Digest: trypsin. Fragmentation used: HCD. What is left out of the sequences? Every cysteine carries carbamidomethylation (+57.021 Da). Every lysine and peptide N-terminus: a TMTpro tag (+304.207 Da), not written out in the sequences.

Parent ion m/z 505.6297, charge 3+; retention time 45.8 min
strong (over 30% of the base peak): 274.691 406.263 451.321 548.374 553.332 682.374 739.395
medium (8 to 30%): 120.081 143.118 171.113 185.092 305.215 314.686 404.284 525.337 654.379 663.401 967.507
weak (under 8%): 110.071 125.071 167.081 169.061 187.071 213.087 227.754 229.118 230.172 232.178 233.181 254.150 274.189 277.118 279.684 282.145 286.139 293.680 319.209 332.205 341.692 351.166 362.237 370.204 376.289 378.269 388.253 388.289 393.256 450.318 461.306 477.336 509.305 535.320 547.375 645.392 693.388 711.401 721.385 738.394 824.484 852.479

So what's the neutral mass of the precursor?
That works out to 1513.867 Da: (m/z − 1.00728) × 3.

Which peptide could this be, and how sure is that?
TFEGIDPK - 99%

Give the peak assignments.
F immonium	120.081
int. GI-CO	143.118
int. EG-H2O	169.061
int. GI	171.113
int. DP-CO	185.092
int. EG	187.071
int. DP	213.087
int. ID	229.118
y(2)++	274.691
int. FE	277.118
int. GID	286.139
tag ion	305.215
y(3)++	332.205
a(1)	378.269
b(1)	406.263
y(1)	451.321
a(2)	525.337
b(2)-H2O	535.320
y(2)	548.374
b(2)	553.332
y(3)-H2O	645.392
a(3)	654.379
y(3)	663.401
b(3)	682.374
a(4)	711.401
b(4)-H2O	721.385
b(4)	739.395
a(5)	824.484
b(5)	852.479
b(6)	967.507

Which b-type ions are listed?
b1, b2, b3, b4, b5 and b6.

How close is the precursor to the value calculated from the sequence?
Referenced to the computed m/z of 505.6285, the error is +2.3 ppm.

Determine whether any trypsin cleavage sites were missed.
There are none.

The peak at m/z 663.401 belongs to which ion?
You are looking at y(3) at m/z 663.401, which corresponds to the last 3 residues (DPK), charge 1+.